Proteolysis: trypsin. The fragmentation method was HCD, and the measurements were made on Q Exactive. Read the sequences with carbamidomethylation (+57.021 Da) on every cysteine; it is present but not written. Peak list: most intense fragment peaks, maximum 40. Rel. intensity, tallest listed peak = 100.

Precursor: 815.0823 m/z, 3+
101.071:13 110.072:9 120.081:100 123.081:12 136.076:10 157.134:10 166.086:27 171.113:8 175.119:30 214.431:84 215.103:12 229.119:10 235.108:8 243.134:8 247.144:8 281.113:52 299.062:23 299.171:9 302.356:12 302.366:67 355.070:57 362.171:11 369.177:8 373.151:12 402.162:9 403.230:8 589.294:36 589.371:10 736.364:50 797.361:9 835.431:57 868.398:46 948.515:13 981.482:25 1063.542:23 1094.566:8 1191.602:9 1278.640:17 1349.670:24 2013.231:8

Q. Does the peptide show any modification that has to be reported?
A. Affirmative: oxidation on M3.

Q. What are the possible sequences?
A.
1) GHM(ox)LADGVAILASQDIVFGEIDR (0.99)

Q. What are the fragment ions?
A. 101.071: immonium Q | 110.072: immonium H | 120.081: immonium F | 171.113: int(VA) | 175.119: y1+ | 229.119: int(DI) | 243.134: int(EI) | 247.144: int(VF) | 402.162: int(ASQD) | 403.230: y3+ | 589.294: y5+ | 736.364: y6+ | 797.361: b8+ | 835.431: y7+ | 868.398: b9+ | 948.515: y8+ | 981.482: b10+ | 1063.542: y9+ | 1094.566: b11+ | 1191.602: y10+ | 1278.640: y11+ | 1349.670: y12+

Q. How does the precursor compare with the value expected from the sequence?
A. That is an error of +1.5 ppm, since the calculated m/z is 815.0810.

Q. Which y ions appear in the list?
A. y1, y3, y5, y6, y7, y8, y9, y10, y11 and y12.

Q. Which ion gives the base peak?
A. It is immonium F at m/z 120.081: the immonium ion of phenylalanine.